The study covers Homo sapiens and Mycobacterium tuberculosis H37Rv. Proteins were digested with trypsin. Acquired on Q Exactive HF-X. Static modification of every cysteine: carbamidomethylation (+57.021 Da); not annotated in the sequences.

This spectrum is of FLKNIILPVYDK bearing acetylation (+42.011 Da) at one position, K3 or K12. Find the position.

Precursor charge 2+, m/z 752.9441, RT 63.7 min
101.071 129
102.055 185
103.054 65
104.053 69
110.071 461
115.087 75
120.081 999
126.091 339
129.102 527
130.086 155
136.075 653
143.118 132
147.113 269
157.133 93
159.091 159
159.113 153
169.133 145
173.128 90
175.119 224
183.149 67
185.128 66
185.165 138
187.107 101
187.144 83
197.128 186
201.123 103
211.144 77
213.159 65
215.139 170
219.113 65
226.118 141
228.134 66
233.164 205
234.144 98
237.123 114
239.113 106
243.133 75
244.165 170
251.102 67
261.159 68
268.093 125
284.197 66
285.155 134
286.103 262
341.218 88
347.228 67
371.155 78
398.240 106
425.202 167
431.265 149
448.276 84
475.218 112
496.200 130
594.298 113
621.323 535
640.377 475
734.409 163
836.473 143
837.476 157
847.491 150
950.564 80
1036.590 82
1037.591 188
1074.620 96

Looking at y1 at 147.113, y3 at 425.202 and y5 at 621.323, the match is with K3, not with K12. The modified site is K3, giving FLK[Acetyl]NIILPVYDK.

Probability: 0.90
Peaks accounted for:
120.08,imm(F)
126.09,imm(K(ac)-NH3)
129.10,y1-H2O
130.09,y1-NH3
136.08,imm(Y)
143.12,imm(K(ac))
147.11,y1
233.16,a2
261.16,b2
341.22,int(NII)
398.24,int(LK[Acetyl]N)
425.20,y3
431.27,b3
475.22,int(PVYD)
621.32,y5
640.38,b5-H2O
734.41,y6
847.49,y7
1074.62,y9